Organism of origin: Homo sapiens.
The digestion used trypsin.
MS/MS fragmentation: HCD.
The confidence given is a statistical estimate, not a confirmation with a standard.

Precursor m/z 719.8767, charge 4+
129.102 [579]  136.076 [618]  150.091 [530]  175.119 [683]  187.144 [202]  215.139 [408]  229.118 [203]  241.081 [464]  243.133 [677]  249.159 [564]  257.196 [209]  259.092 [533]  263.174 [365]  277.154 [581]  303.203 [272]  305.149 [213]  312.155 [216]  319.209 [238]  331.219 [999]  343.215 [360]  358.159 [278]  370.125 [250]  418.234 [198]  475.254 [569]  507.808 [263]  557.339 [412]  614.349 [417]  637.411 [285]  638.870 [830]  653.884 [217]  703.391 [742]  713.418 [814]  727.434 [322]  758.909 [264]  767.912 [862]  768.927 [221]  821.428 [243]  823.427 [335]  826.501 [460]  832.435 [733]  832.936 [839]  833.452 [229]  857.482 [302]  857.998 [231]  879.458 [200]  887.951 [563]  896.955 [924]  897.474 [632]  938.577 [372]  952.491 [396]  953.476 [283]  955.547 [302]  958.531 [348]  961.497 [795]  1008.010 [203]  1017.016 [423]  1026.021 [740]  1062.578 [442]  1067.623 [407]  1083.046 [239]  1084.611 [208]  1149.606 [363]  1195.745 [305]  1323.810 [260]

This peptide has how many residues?
23 residues in total.

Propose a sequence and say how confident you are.
KKVEEVLEEEEEEYVVEKVLDRR
Assignment confidence: confident

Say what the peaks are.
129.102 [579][b2++]  136.076 [618][imm(Y)]  150.091 [530][?]  175.119 [683][y1]  187.144 [202][?]  215.139 [408][LE-CO internal]  229.118 [203][VE internal]  241.081 [464][EE-H2O internal]  243.133 [677][LE internal]  249.159 [564][?]  257.196 [209][b2]  259.092 [533][EE internal]  263.174 [365][?]  277.154 [581][?]  303.203 [272][?]  305.149 [213][?]  312.155 [216][?]  319.209 [238][?]  331.219 [999][y2]  343.215 [360][?]  358.159 [278][VEE internal]  370.125 [250][?]  418.234 [198][?]  475.254 [569][?]  507.808 [263][y8++]  557.339 [412][y9++]  614.349 [417][b5]  637.411 [285][?]  638.870 [830][y10++]  653.884 [217][?]  703.391 [742][y11++]  713.418 [814][b6]  727.434 [322][?]  758.909 [264][y12-H2O++]  767.912 [862][y12++]  768.927 [221][?]  821.428 [243][?]  823.427 [335][y13-H2O++]  826.501 [460][b7]  832.435 [733][y13++]  832.936 [839][y13++ isotope]  833.452 [229][?]  857.482 [302][?]  857.998 [231][?]  879.458 [200][?]  887.951 [563][y14-H2O++]  896.955 [924][y14++]  897.474 [632][?]  938.577 [372][?]  952.491 [396][?]  953.476 [283][?]  955.547 [302][b8]  958.531 [348][?]  961.497 [795][?]  1008.010 [203][?]  1017.016 [423][?]  1026.021 [740][?]  1062.578 [442][?]  1067.623 [407][?]  1083.046 [239][?]  1084.611 [208][?]  1149.606 [363][?]  1195.745 [305][?]  1323.810 [260][?]

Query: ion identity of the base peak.
m/z 331.219 is assigned as y2, that is, the last 2 residues (RR), charge 1+.

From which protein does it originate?
Chromobox protein homolog 1 (CBX1, P83916), residues 8 to 30.

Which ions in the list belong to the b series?
b2, b5, b6, b7 and b8.